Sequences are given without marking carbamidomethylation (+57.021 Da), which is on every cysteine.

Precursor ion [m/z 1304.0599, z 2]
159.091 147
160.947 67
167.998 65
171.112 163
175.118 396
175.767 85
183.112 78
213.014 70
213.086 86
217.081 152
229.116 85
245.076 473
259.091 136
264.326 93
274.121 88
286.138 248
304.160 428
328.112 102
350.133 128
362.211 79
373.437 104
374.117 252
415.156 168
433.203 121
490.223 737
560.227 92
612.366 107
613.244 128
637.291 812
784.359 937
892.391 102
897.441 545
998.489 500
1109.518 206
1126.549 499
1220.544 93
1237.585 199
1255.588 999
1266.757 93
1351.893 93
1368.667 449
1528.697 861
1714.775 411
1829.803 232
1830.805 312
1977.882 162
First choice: GLDEESFDWCIEQTLFFGEER, 99%
Molecular formula: C116H163N27O40S; Calculated monoisotopic mass: 2606.1271 Da; Measured neutral mass: 2606.105 Da
Labelled peaks:
- 175.118: y1
- 304.160: y2
- 433.203: y3
- 490.223: y4
- 637.291: y5
- 784.359: y6
- 897.441: y7
- 998.489: y8
- 1126.549: y9
- 1255.588: y10
- 1368.667: y11
- 1528.697: y12
- 1714.775: y13
- 1829.803: y14
- 171.112: b2
- 286.138: b3
- 1109.518: y9-NH3
- 1237.585: y10-H2O
- 613.244: b6-H2O
- 217.081: internal-ES
- 229.116: internal-LD
- 245.076: internal-DE
- 259.091: internal-EE
- 274.121: internal-CI
- 350.133: internal-SFD
- 374.117: internal-DEE
- 159.091: imm W
- 1830.805: y14 M+1

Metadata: The sample derives from Flavobacterium johnsoniae UW101. Sample conditions: strain: UW101; material: soluble fraction; extract: SDS-PAGE gel bands, trypsin digest. Proteolysis: trypsin. Instrument = Orbitrap Fusion Lumos.